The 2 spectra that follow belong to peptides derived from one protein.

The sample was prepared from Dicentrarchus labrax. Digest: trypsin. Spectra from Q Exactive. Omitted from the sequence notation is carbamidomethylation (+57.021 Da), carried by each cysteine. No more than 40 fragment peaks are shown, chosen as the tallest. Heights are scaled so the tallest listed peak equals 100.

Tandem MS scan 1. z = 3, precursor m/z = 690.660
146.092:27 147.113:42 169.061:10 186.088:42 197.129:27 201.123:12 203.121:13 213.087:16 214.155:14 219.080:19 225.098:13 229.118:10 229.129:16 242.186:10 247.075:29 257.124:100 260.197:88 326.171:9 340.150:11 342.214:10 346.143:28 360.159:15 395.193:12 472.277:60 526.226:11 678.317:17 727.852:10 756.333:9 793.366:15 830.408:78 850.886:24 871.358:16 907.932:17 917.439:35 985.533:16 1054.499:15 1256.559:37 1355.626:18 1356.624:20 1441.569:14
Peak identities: 147.113 [y(1)] | 186.088 [internal GQ] | 201.123 [internal ID-CO] | 213.087 [internal PD] | 219.080 [internal DM-CO] | 225.098 [internal HS] | 229.118 [internal ID] | 229.129 [a(3)] | 242.186 [y(2)-H2O] | 247.075 [internal DM] | 257.124 [b(3)] | 260.197 [y(2)] | 326.171 [internal PDL] | 346.143 [internal DMV] | 360.159 [internal IDM] | 472.277 [y(4)] | 678.317 [y(12)++] | 727.852 [y(13)++] | 793.366 [y(14)++] | 830.408 [y(7)] | 850.886 [y(15)++] | 917.439 [y(8)] | 1054.499 [y(9)] | 1256.559 [y(11)] | 1355.626 [y(12)] | 1356.624 [y(12) M+1]
Assignment: AGQIDMVVSDHSPCTPDLK, confident

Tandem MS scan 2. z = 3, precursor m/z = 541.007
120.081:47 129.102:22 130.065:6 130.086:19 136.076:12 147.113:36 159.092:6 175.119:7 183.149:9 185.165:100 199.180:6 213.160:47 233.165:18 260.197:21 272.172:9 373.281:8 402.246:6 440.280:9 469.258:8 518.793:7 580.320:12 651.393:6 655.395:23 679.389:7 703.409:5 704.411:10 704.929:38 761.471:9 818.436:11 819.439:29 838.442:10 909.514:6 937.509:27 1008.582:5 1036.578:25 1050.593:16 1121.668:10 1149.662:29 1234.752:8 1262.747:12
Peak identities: 129.102 [y(1)-H2O] | 130.086 [y(1)-NH3] | 147.113 [y(1)] | 185.165 [a(2)] | 213.160 [b(2)] | 260.197 [y(2)] | 373.281 [y(3)] | 655.395 [y(12)++] | 704.929 [y(13)++] | 761.471 [y(14)++] | 1050.593 [b(10)] | 1121.668 [a(11)] | 1149.662 [b(11)] | 1234.752 [y(11)-H2O]
Assignment: VLVGEEVRPAVVLIK, confident

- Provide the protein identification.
  allantoinase (zgc:103559, A0A8P4GI96).

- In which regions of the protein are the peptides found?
  VLVGEEVRPAVVLIK (15-29), AGQIDMVVSDHSPCTPDLK (305-323).

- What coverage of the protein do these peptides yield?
  Sequence coverage: 34/452 residues, 8%.